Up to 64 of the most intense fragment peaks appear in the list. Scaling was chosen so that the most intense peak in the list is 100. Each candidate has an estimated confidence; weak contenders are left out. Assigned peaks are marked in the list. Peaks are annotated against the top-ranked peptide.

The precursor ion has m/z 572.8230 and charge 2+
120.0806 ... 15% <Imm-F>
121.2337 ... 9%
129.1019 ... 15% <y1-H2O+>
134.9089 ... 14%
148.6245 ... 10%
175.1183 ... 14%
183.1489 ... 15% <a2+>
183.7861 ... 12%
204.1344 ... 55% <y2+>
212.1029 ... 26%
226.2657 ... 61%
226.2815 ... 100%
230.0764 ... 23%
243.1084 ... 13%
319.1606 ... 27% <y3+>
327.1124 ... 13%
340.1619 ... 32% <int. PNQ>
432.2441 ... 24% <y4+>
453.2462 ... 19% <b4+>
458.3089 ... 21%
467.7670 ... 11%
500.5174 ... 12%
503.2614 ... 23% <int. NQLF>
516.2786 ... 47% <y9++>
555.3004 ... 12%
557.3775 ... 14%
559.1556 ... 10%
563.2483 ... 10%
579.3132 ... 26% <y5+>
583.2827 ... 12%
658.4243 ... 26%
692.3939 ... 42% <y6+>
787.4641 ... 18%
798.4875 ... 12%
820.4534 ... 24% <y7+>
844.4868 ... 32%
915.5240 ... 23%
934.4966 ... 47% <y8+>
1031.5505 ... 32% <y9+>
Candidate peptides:
1. LPNQLFIDGK - high, 99%
PTMs: none; Chemical formula: C53H85N13O15; Intensity explained: 47%; Bonds covered: 8 of 9; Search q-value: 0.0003; Source protein: Aldehyde dehydrogenase domain-containing protein (CHLRE_12g500150v5, A0A2K3D399); Order not fixed by the main ion series: G9-K10

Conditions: Organisms in this study: Synechocystis sp. PCC 6803 and Chlamydomonas reinhardtii. The sample: extract: co-immunoprecipitation eluate, in-gel trypsin digest. Proteins were proteolysed with trypsin. Ions fragmented via HCD.